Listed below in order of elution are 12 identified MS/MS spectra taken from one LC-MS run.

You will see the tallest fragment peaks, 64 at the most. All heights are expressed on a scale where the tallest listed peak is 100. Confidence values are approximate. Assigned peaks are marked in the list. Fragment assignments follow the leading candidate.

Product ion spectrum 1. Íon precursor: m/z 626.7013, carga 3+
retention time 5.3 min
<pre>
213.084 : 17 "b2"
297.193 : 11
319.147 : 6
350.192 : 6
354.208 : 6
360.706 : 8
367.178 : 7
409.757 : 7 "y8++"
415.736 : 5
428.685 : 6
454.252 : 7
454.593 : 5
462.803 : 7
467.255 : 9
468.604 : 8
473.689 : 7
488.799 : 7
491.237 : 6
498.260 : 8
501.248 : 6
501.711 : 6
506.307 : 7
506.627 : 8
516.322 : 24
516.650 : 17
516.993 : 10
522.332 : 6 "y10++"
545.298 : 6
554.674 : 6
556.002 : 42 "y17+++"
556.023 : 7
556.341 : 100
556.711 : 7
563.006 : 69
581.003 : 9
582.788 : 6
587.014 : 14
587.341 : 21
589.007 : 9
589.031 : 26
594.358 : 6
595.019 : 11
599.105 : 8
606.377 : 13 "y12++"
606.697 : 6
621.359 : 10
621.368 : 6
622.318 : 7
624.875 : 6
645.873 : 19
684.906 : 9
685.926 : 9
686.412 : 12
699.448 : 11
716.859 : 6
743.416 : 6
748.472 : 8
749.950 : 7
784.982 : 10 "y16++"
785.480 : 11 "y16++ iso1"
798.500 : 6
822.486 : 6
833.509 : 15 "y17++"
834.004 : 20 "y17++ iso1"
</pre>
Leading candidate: PDPAKSAPAPKKGSKKAVT
Match probability: 0.90
Not ruled out: none in contention
Formula: C83H144N24O25; Calculated monoisotopic mass: 1877.0734 Da; Precursor error: +4.6 ppm; Share of listed intensity explained: 18%; Measured neutral mass: 1877.082 Da

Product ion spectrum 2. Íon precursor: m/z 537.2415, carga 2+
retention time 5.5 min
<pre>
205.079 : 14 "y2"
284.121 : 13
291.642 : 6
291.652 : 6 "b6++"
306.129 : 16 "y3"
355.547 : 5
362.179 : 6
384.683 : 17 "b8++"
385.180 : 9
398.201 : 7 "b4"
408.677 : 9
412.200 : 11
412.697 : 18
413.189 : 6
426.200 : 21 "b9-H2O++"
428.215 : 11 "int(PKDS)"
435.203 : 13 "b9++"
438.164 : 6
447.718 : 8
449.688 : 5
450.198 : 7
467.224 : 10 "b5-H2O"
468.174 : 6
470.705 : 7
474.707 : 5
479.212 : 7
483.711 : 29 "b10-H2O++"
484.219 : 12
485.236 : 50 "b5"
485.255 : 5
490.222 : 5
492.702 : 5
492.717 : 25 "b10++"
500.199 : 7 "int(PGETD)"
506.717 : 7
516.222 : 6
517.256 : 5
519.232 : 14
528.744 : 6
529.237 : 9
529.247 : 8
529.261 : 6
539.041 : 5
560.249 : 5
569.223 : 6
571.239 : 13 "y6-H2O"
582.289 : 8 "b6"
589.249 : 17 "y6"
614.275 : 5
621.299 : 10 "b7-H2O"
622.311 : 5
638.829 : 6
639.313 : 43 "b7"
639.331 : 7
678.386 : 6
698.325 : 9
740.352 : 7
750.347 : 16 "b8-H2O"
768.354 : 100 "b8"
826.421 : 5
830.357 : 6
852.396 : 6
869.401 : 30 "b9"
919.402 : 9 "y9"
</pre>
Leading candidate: GPKDSPGETDA
Match probability: 0.99
Not ruled out: none in contention
Formula: C43H68N12O20; Calculated monoisotopic mass: 1072.4673 Da; Precursor error: +1.1 ppm; Share of listed intensity explained: 61%; From protein: Glutaminase kidney isoform, mitochondrial (Gls, D3Z7P3); Measured neutral mass: 1072.468 Da

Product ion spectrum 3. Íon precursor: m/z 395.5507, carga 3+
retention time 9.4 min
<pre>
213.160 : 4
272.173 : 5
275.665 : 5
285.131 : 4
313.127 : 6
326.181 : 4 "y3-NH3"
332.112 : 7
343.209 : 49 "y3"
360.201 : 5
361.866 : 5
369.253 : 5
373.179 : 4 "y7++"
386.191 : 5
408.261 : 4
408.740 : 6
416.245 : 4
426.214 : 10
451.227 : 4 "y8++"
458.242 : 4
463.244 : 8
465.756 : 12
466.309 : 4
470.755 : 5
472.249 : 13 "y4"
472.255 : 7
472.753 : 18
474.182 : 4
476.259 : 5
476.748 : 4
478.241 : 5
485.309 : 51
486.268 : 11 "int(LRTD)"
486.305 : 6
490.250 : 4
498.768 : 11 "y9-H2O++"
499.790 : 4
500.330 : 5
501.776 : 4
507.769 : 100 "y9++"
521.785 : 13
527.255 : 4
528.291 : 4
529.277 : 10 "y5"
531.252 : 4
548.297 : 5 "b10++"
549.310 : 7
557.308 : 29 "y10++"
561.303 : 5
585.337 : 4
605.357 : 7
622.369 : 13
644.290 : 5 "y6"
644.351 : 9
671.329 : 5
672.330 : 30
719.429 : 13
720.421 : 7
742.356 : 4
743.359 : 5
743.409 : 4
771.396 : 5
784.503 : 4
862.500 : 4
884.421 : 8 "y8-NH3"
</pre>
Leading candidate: AVLRTDGEPRA
Match probability: 0.99
Not ruled out: none in contention
Formula: C49H85N17O17; Calculated monoisotopic mass: 1183.6309 Da; Precursor error: -0.6 ppm; Share of listed intensity explained: 40%; From protein: Cholecystokinin (Cck, P09240); Measured neutral mass: 1183.630 Da

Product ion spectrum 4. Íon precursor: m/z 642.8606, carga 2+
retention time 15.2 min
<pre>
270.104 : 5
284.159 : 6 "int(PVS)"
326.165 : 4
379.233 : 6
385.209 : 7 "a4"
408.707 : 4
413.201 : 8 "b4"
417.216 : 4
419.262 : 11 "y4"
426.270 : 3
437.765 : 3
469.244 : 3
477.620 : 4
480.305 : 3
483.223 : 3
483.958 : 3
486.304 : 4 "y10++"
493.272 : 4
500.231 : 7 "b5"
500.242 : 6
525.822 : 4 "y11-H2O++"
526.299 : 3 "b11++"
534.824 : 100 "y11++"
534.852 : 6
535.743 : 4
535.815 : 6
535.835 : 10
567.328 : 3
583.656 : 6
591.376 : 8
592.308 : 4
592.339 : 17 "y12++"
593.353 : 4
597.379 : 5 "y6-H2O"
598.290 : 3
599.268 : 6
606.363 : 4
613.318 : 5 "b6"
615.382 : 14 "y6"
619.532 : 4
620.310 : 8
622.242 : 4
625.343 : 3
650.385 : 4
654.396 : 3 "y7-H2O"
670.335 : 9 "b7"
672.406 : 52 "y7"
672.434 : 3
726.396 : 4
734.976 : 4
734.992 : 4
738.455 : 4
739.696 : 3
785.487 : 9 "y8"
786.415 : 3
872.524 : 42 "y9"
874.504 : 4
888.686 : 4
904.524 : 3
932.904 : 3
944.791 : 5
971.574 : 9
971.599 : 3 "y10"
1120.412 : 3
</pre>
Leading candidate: TDPVSIGPVGKSK
Match probability: 0.99
Not ruled out: none in contention
Formula: C56H97N15O19; Calculated monoisotopic mass: 1283.7085 Da; Precursor error: -1.5 ppm; Share of listed intensity explained: 61%; From protein: Breast carcinoma-amplified sequence 1 homolog (Bcas1, Q80YN3); Measured neutral mass: 1283.707 Da

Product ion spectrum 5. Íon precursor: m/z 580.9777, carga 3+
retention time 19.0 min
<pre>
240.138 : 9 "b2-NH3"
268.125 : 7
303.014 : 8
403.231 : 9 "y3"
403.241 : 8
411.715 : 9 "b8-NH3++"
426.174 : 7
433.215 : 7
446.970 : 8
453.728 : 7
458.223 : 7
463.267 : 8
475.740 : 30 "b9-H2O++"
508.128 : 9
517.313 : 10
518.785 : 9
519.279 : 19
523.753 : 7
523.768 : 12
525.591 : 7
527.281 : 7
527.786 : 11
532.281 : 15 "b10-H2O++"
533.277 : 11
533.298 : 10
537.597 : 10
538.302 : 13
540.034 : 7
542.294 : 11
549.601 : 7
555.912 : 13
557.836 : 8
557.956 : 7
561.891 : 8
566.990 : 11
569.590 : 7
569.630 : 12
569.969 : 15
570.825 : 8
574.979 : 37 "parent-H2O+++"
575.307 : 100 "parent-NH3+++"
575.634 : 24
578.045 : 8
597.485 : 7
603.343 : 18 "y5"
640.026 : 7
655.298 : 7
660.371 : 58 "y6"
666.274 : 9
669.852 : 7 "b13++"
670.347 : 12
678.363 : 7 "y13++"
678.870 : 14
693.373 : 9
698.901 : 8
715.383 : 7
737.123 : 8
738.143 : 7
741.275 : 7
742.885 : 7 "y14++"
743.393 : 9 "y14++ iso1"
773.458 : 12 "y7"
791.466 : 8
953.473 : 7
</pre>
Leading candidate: QKEGPGKNELGSILDR
Match probability: 0.90
Not ruled out: none in contention
Formula: C73H125N23O26; Calculated monoisotopic mass: 1739.9166 Da; Precursor error: -3.1 ppm; Share of listed intensity explained: 41%; From protein: Ankyrin repeat domain 29 (Ankrd29, D3YVV3); Measured neutral mass: 1739.911 Da

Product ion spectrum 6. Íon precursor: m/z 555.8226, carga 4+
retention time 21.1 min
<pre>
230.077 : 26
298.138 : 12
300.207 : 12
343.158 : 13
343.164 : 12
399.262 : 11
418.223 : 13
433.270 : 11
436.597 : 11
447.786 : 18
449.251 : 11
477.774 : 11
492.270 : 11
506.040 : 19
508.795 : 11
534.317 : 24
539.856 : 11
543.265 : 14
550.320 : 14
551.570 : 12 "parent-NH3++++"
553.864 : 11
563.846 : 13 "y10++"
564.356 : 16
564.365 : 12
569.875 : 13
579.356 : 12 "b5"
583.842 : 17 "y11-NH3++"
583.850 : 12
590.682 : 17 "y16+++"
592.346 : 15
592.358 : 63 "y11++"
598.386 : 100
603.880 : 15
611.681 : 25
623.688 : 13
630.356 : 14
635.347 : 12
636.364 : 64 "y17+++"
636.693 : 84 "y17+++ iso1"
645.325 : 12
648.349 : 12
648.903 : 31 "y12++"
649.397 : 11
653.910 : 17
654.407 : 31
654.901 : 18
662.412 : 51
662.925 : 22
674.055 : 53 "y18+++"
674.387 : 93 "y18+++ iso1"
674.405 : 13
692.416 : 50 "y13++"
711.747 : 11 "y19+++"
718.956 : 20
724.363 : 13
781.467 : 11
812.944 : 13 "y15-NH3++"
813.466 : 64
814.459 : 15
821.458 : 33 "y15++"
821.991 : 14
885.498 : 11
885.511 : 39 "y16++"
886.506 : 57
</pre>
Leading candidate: SLLHKEESLGPKRPRVGFLG
Match probability: 0.90
Not ruled out: none in contention
Formula: C100H166N30O27; Calculated monoisotopic mass: 2219.2539 Da; Precursor error: +3.3 ppm; Share of listed intensity explained: 40%; From protein: Exosome complex exonuclease RRP42 (Exosc7, Q9D0M0); Measured neutral mass: 2219.261 Da

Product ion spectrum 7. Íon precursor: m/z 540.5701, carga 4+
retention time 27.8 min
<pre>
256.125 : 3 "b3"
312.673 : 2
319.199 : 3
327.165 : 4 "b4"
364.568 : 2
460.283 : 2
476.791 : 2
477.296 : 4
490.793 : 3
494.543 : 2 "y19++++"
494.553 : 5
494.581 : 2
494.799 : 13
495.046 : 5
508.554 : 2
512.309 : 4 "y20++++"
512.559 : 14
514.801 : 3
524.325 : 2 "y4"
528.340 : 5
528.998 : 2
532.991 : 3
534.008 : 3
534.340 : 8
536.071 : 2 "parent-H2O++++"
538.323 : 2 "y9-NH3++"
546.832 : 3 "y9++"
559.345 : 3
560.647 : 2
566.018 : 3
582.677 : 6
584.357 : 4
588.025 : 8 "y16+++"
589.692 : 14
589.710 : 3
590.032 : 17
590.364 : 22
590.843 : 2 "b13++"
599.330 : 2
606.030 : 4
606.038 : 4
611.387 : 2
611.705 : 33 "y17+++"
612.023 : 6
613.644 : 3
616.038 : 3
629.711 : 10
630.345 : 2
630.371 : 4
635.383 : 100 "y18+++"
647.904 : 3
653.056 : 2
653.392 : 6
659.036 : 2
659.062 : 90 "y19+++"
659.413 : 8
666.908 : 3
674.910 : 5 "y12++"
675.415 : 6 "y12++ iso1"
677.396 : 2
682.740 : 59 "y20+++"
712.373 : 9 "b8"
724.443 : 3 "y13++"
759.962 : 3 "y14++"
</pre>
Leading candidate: (+42.01)-AAAAASRAVGAKLGLREIRVH
Match probability: 0.99
Not ruled out: none in contention
Formula: C93H163N33O26; Calculated monoisotopic mass: 2158.2447 Da; Precursor error: +3.0 ppm; Share of listed intensity explained: 60%; From protein: NADH dehydrogenase [ubiquinone] 1 alpha subcomplex subunit 2 (Ndufa2, Q9CQ75); Measured neutral mass: 2158.251 Da

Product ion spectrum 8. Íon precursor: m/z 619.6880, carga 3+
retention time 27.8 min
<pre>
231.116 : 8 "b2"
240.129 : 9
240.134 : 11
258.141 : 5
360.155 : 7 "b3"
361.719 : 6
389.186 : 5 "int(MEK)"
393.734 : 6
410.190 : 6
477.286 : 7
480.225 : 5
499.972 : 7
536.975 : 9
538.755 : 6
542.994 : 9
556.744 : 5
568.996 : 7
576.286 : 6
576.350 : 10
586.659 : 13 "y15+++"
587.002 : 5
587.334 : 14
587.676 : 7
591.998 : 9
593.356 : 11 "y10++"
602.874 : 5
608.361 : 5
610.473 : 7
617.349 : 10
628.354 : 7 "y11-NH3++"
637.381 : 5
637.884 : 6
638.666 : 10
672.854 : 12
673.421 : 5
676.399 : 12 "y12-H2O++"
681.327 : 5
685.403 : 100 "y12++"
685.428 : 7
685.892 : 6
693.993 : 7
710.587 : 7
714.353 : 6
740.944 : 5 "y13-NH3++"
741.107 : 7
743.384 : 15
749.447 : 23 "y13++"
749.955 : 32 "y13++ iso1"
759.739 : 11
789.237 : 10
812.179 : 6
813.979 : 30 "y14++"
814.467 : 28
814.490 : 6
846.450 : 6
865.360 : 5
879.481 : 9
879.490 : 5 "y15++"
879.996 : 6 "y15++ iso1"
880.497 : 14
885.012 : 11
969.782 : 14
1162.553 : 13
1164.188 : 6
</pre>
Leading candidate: VMEKPSPLLVGREFVR
Match probability: 0.90
Not ruled out: none in contention
Formula: C84H141N23O22S; Calculated monoisotopic mass: 1856.0342 Da; Precursor error: +4.3 ppm; Share of listed intensity explained: 39%; Measured neutral mass: 1856.042 Da

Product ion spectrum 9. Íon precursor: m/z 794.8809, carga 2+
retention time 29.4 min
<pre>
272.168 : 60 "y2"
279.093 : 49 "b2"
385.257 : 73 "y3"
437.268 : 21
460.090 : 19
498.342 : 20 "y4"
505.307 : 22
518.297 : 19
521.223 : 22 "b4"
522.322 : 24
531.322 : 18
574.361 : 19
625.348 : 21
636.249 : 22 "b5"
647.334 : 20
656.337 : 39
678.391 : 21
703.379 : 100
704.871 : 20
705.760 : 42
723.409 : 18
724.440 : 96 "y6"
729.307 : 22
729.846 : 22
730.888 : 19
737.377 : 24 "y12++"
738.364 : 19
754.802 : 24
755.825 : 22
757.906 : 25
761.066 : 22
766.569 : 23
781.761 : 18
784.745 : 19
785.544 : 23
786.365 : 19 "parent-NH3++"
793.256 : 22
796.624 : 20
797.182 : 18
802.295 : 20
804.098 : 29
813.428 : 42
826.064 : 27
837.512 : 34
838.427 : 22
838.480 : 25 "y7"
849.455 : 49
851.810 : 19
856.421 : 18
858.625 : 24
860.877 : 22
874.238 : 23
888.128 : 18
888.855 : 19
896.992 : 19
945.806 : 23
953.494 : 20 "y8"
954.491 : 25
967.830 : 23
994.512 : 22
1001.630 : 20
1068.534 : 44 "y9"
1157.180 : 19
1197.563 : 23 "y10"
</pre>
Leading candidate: DYIEDDNPELIRP
Match probability: 0.99
Not ruled out: none in contention
Formula: C69H105N17O26; Calculated monoisotopic mass: 1587.7417 Da; Precursor error: +3.5 ppm; Share of listed intensity explained: 28%; From protein: Protein FAM107B (Fam107b, Q3TGF2); Measured neutral mass: 1587.747 Da

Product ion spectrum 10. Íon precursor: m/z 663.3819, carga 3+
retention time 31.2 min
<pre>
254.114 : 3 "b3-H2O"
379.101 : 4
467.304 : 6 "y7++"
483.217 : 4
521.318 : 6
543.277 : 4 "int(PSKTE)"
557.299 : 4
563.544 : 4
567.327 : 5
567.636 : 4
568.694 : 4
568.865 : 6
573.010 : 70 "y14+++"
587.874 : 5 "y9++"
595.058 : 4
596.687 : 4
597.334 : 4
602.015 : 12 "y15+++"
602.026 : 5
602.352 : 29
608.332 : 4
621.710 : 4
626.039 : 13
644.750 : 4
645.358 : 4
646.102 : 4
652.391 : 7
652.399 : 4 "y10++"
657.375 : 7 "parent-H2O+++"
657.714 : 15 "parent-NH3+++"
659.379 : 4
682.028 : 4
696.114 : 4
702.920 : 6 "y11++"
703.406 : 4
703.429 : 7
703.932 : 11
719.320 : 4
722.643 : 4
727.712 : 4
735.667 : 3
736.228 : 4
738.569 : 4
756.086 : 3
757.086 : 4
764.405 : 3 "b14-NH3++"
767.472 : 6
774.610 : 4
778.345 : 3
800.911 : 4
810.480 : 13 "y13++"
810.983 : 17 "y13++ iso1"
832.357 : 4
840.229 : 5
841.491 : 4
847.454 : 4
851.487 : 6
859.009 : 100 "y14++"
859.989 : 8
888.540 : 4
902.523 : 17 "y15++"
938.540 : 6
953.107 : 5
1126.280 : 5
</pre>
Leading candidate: (+42.01)-AASPSKTEIQTIFKRLR
Match probability: 0.90
Not ruled out: none in contention
Formula: C88H150N26O26; Calculated monoisotopic mass: 1987.1215 Da; Precursor error: +1.2 ppm; Share of listed intensity explained: 52%; From protein: ADP-ribosylation factor GTPase-activating protein 2 (Arfgap2, Q99K28); Measured neutral mass: 1987.124 Da

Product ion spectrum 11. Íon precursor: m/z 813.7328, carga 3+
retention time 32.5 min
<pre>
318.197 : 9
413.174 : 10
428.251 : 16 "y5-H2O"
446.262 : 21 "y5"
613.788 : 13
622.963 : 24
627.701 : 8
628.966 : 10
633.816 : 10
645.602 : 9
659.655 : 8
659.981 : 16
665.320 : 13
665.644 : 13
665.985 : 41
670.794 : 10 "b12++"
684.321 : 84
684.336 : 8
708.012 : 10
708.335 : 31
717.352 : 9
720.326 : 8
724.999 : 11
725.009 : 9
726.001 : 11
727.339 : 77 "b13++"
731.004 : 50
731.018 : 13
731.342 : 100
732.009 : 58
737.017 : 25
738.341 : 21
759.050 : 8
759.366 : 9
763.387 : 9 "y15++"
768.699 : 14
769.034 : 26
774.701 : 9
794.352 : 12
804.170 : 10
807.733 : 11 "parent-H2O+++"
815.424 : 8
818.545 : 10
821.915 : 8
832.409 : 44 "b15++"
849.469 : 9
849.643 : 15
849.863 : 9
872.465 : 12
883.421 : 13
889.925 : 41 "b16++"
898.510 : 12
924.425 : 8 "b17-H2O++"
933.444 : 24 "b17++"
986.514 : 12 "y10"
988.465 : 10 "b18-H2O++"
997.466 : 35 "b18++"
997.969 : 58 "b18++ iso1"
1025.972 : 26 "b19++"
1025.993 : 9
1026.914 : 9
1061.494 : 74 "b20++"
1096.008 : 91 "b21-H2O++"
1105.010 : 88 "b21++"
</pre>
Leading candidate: VEPRTEDSSAHMLPLDSQGASLV
Match probability: 0.90
Not ruled out: none in contention
Formula: C102H167N29O38S; Calculated monoisotopic mass: 2438.1748 Da; Precursor error: +0.7 ppm; Share of listed intensity explained: 44%; From protein: Protein phosphatase 1 regulatory subunit 1A (Ppp1r1a, Q9ERT9); Measured neutral mass: 2438.177 Da

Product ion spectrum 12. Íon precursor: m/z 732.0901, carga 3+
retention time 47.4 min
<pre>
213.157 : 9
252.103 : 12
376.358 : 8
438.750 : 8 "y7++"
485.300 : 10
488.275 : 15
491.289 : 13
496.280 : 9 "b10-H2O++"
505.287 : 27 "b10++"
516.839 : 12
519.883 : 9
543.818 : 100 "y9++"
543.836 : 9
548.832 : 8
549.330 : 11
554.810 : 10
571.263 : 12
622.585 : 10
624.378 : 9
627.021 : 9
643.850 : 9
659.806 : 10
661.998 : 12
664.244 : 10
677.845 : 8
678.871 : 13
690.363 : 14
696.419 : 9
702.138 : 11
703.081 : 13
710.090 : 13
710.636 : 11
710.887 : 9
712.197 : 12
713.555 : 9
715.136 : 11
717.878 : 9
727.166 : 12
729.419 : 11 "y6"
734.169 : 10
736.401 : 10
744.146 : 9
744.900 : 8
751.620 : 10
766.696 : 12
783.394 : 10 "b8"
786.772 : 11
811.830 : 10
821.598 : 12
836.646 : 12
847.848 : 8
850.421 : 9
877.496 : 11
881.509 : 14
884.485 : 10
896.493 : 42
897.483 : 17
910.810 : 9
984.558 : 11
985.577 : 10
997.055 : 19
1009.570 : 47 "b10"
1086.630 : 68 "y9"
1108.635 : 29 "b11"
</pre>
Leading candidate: NIGPTKDGLIVPIFQERLLA
Match probability: 0.90
Not ruled out: none in contention
Formula: C101H168N26O28; Calculated monoisotopic mass: 2193.2521 Da; Precursor error: -1.7 ppm; Share of listed intensity explained: 33%; From protein: Tissue alpha-L-fucosidase (Fuca1, Q99LJ1); Measured neutral mass: 2193.248 Da

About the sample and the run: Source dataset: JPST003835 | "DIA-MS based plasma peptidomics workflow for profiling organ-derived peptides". Species: Mus musculus. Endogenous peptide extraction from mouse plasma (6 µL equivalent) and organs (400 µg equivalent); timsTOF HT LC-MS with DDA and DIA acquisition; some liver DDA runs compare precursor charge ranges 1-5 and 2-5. The sample: material: cerebellum; extract: endogenous peptide extract. Digestion enzyme: none used. Data acquired on timsTOF HT.